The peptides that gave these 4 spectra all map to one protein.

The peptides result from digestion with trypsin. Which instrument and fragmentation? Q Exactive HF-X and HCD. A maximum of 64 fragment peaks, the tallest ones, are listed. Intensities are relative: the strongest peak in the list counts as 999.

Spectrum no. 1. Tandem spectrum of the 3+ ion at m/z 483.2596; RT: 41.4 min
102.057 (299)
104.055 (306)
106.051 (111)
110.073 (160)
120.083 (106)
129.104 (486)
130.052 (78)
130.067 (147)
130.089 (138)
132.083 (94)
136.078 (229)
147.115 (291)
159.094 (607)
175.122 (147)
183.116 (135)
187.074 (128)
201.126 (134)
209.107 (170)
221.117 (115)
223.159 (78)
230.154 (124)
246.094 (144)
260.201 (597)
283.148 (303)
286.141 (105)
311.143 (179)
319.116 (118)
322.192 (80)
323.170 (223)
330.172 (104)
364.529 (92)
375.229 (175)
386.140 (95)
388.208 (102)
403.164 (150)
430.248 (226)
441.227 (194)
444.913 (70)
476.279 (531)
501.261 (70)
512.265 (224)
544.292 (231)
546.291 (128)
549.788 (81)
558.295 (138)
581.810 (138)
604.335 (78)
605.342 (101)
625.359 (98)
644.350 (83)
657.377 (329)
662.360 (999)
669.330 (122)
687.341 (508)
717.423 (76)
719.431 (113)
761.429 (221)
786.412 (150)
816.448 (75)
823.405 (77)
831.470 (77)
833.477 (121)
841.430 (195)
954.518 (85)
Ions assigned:
147.115: y_1 +K
260.201: y_2 +L
375.229: y_3 +D
476.279: y_4 +T
662.360: y_5 +W
761.429: y_6 +V
230.154: b_2 +TK
558.295: b_6
687.341: b_7 +E
786.412: b_8 +V
129.104: y_1-H2O
130.089: y_1-NH3
644.350: y_5-H2O
323.170: y_5-NH3++
669.330: b_7-H2O
187.074: internal EG
286.141: internal GEV
330.172: internal TDL
403.164: internal WTD
102.057: imm E
159.094: imm W
Best candidate: TKAAEGEVWTDLK 99%

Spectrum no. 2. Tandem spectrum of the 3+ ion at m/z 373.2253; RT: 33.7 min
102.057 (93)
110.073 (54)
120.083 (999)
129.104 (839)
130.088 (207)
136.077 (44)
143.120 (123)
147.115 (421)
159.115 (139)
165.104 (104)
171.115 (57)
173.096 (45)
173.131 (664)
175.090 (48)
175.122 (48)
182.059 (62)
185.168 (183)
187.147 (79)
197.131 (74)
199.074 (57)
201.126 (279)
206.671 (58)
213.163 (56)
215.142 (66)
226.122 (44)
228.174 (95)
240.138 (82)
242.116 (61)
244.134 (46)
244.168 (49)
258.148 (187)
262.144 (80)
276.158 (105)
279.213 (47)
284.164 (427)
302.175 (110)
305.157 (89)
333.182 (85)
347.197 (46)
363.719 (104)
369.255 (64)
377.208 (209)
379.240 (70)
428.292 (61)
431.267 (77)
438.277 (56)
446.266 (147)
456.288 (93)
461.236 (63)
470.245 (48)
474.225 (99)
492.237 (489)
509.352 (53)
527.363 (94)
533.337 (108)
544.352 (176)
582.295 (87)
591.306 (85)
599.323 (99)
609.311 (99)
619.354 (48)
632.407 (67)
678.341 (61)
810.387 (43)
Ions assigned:
147.115: y_1 +K
276.158: y_2 +E
377.208: y_3 +T
492.237: y_4 +D
591.306: y_5 +V
678.341: y_6 +S
228.174: b_2 +VK
527.363: b_5 +VLS
129.104: y_1-H2O
130.088: y_1-NH3
258.148: y_2-H2O
474.225: y_4-H2O
509.352: b_5-H2O
428.292: internal KVLS
102.057: imm E
Best candidate: VKVLSVDTEK 99%

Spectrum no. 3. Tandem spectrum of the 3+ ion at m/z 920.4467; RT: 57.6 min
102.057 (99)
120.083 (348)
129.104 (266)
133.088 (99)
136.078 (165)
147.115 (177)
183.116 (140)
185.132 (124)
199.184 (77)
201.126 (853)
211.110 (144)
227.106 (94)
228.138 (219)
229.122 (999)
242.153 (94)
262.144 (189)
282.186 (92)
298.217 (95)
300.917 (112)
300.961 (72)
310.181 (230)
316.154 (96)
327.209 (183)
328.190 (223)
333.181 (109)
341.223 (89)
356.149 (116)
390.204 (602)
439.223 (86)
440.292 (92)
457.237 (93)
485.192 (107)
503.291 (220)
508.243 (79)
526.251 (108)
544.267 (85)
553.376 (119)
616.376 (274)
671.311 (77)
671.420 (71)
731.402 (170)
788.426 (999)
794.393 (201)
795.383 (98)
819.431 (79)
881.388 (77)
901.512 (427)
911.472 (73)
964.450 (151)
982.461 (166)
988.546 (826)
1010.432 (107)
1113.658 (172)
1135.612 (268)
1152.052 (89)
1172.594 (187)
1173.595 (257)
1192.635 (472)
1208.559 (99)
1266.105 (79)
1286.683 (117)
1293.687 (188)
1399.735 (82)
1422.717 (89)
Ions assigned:
147.115: y_1 +K
262.144: y_2 +D
333.181: y_3 +A
390.204: y_4 +G
503.291: y_5 +L
616.376: y_6 +L
731.402: y_7 +D
788.426: y_8 +G
901.512: y_9 +L
988.546: y_10 +S
1135.612: y_11 +F
1192.635: y_12 +G
1293.687: y_13 +T
1422.717: y_14 +E
1152.052: y_21++
1266.105: y_23++ +VE
229.122: b_2 +EV
328.190: b_3 +V
457.237: b_4 +E
544.267: b_5 +S
982.461: b_8 +YKM(ox)
1208.559: b_10 +PE
129.104: y_1-H2O
316.154: y_3-NH3
211.110: b_2-H2O
310.181: b_3-H2O
439.223: b_4-H2O
526.251: b_5-H2O
964.450: b_8-H2O
102.057: a_1
201.126: a_2
227.106: internal PE
242.153: internal LGA
356.149: internal PEE
485.192: internal PEEE
508.243: internal ESYK
120.083: imm F
136.078: imm Y
Best candidate: EVVESYKM(ox)PEEETGFSLGDLLGADK 99%

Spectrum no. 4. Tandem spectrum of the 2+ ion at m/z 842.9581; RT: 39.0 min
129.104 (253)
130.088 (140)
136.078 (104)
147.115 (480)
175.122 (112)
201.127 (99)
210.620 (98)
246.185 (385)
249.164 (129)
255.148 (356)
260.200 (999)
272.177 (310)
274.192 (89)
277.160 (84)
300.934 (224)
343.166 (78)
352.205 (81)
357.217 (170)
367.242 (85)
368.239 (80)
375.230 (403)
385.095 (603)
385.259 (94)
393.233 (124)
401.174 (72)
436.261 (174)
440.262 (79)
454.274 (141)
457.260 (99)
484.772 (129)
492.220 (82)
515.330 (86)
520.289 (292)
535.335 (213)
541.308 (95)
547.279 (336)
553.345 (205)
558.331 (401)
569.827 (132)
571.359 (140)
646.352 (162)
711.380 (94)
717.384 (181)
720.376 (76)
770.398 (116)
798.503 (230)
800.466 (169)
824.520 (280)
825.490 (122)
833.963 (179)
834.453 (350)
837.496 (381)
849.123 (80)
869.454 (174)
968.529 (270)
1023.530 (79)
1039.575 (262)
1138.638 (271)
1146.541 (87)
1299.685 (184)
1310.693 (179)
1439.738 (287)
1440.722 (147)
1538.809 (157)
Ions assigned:
147.115: y_1 +K
246.185: y_2 +V
375.230: y_3 +E
547.279: y_5 +GD
646.352: y_6 +V
717.384: y_7 +A
457.260: b_4
770.398: b_7 +PSE
869.454: b_8 +V
968.529: b_9 +V
484.772: b_9++
1039.575: b_10 +A
520.289: b_10++
1138.638: b_11 +V
569.827: b_11++
1310.693: b_13 +GD
1439.738: b_14 +E
720.376: b_14++
1538.809: b_15 +V
129.104: y_1-H2O
130.088: y_1-NH3
357.217: y_3-H2O
833.963: p-H2O++
834.453: p-NH3++
343.166: internal AVGD
401.174: internal VGDE
Best candidate: RVSNPSEVVAVGDEVK 99%

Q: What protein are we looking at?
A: 30S ribosomal protein S1 (rpfA, A0A1D2LUN4, Brochothrix thermosphacta).

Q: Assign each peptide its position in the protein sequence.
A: TKAAEGEVWTDLK (84-96), RVSNPSEVVAVGDEVK (223-238), VKVLSVDTEK (239-248), EVVESYKMPEEETGFSLGDLLGADK (361-385).

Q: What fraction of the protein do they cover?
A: The coverage comes to 64 of 393 residues, or 16%.